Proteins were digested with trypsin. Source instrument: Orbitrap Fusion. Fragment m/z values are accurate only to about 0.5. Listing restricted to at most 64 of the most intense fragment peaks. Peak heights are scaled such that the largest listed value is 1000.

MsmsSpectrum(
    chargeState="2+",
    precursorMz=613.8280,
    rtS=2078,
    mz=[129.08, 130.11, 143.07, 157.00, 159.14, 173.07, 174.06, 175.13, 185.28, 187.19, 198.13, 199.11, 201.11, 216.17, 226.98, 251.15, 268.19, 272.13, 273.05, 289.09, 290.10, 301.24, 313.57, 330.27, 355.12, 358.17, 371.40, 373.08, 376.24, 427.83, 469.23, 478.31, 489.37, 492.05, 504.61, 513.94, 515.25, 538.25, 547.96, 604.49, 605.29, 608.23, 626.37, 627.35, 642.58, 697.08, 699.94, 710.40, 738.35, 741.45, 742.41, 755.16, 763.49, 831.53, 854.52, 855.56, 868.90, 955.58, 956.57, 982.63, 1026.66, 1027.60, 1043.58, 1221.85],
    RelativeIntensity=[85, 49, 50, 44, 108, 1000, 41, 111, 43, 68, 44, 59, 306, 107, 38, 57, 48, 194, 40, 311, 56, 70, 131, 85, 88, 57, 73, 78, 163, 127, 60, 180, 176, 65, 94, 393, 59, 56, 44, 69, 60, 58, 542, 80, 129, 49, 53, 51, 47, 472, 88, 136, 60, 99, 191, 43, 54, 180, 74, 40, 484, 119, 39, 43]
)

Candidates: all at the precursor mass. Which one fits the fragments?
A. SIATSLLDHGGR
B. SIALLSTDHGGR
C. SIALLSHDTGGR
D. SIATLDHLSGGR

D; SIATLDHLSGGR. Matching b and y ions: 11 for A, 9 for B, 9 for C and 18 for D.

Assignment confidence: 0.99
Fragment matches: y1 175.13, y3 289.09, y4 376.24, y5 489.37, y6 626.37, y6²⁺ 313.57, y7 741.45, y7²⁺ 371.40, y8 854.52, y8²⁺ 427.83, y9 955.58, y9²⁺ 478.31, y10 1026.66, y10²⁺ 513.94, b2 201.11, b7 738.35, y4-H2O 358.17, b4-H2O 355.12, a2 173.07, a7 710.40, b3 or y3-NH3 272.13, y6 isotope 627.35, y7 isotope 742.41, y8 isotope 855.56, y9 isotope 956.57, y10 isotope 1027.60